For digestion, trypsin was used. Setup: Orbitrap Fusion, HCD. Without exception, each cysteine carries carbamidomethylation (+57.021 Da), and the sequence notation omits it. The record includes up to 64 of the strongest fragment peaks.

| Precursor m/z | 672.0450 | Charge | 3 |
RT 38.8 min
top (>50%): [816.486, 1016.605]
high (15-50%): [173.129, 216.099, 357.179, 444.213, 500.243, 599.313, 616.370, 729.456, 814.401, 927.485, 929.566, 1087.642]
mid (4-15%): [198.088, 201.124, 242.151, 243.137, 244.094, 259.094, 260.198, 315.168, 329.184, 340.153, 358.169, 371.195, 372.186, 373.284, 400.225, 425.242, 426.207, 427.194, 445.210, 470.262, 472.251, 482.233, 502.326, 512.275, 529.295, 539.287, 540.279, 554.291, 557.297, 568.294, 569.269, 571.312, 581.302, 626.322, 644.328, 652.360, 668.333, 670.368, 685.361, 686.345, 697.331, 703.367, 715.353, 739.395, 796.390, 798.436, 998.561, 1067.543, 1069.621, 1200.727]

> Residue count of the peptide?
19 residues long.

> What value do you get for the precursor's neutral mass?
Mass (neutral) 2013.113 Da, computed as (m/z − 1.00728) × 3.

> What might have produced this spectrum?
1) AGIEEVSQLASLSLNELLK (0.90)

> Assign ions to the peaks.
{"816.486": "y7", "1016.605": "y9", "814.401": "b8", "729.456": "y6", "616.370": "y5", "1087.642": "y10", "599.313": "b6", "929.566": "y8", "357.179": "int LNE", "173.129": "int SL-CO", "500.243": "b5", "927.485": "b9", "444.213": "int EVSQ", "216.099": "int SQ", "796.390": "b8-H2O", "686.345": "b7", "242.151": "b3", "260.198": "y2", "373.284": "y3", "244.094": "int NE", "259.094": "int EE", "668.333": "b7-H2O", "201.124": "int SL", "1069.621": "y10-H2O", "470.262": "int LNEL", "571.312": "a6", "371.195": "b4", "502.326": "y4", "315.168": "int VSQ", "1200.727": "y11", "329.184": "int SQL", "243.137": "int IE", "1067.543": "b11-H2O", "482.233": "b5-H2O", "581.302": "b6-H2O", "198.088": "int SQ-H2O"}

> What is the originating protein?
DNA-directed RNA polymerase subunit alpha (rpoA, Q8RE44), residues 278 to 296.

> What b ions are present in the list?
b3, b4, b5, b6, b7, b8 and b9.